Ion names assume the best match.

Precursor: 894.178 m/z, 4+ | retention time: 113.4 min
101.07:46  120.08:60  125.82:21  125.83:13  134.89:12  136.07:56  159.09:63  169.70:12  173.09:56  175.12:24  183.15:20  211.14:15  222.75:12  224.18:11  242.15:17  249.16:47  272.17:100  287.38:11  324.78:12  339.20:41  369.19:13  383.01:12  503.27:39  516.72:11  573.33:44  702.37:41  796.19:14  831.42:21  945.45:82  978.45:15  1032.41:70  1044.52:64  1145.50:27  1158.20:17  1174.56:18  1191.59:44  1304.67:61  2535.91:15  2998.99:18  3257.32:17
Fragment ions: y1 +R = 175.12; y2 +P = 272.17; y5 +STI = 573.33; y6 +E = 702.37; y7 +E = 831.42; y8 +N = 945.45; y9 +V = 1044.52; y10 +F = 1191.59; y11 +L = 1304.67; b10 = 1032.41; b10^2+ = 516.72; b11 +L = 1145.50; b19^2+ = 978.45; y10-NH3 = 1174.56; a2 = 249.16; int PI-CO = 183.15; int PI = 211.14; int QL = 242.15; int PIQ = 339.20; imm(Q) = 101.07; imm(F) = 120.08; imm(Y) = 136.07; imm(W) = 159.09
Sequence: YLCGAHSDGQLQEGSPIQAWQLFVNEESTIPR (0.90)
Modified residues: none
Molecular formula: C157H237N43O51S
Explained intensity: 76%
Backbone bonds with an ion: 12 of 31
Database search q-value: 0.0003
Protein match: Polymeric immunoglobulin receptor (PIGR, P01833)
Taxon: Homo sapiens
Precursor neutral mass: 3572.683 Da
Order not shown by the fragments: Y1-Q10, Q12-A19, W20-Q21, S28-I30

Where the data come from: The study's record names Mycobacterium tuberculosis and Homo sapiens. Proteins digested by filter-aided sample preparation (FASP) with trypsin; shotgun LC-MS/MS on an Ultimate 3000 nano-LC coupled to a Q Exactive mass spectrometer, data-dependent acquisition. Sample conditions: extract: FASP tryptic digest. For digestion, trypsin was used. Setup: Q Exactive, HCD.